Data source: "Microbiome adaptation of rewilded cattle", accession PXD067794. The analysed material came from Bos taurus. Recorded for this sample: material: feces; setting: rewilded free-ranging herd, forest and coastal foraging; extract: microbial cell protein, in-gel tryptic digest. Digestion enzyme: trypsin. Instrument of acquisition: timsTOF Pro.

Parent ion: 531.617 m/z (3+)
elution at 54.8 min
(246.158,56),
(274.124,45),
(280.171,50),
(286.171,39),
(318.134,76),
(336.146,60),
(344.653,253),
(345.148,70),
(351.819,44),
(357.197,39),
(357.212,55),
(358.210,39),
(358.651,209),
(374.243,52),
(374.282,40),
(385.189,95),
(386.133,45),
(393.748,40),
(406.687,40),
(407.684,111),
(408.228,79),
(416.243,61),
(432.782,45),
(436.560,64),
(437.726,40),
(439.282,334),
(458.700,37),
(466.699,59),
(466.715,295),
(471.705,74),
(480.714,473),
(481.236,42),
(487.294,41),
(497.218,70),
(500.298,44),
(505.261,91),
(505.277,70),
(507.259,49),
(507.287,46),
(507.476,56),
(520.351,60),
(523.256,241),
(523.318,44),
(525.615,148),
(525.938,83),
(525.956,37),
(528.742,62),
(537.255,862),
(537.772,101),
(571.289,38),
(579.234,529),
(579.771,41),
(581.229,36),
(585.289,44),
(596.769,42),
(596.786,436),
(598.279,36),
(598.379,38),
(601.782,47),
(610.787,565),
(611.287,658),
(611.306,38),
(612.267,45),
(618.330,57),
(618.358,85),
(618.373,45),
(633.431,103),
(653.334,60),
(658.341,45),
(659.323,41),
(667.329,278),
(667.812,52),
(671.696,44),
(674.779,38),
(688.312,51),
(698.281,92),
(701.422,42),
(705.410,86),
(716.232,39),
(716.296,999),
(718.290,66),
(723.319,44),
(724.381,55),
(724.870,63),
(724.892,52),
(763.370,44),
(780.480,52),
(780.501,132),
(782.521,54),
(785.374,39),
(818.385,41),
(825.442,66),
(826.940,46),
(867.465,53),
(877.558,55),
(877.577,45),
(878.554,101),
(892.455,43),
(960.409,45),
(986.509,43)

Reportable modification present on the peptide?
Yes, record carbamidomethylation on C3.

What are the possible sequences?
#1 FRC(cam)DHPFLFLIK: very strong, 99%

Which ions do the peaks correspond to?
b2-H2O+: 286.171
b5++: 358.651
LFL internal: 374.243
FLF internal: 408.228
y7++: 439.282
b7-H2O++: 471.705
b7++: 480.714
DHPF internal: 497.218
y4+: 520.351
precursor-H2O+++: 525.615
precursor-NH3+++: 525.938
b8-NH3++: 528.742
b8++: 537.255
b4+: 579.234
b9-H2O++: 601.782
b9++: 610.787
b9++ isotope: 611.287
y5+: 633.431
b10++: 667.329
b5-H2O+: 698.281
b5+: 716.296
y6+: 780.501
y7+: 877.558
b7+: 960.409

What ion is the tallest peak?
The ion at m/z 716.296 is b5+, corresponding to the first 5 residues (FRCDH), charge 1+.

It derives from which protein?
Serpin domain-containing protein (LOC786410, F1MMS7), residues 396 to 407 (other genes whose proteins hold it: 7).

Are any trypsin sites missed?
1, on the C-terminal side of R2.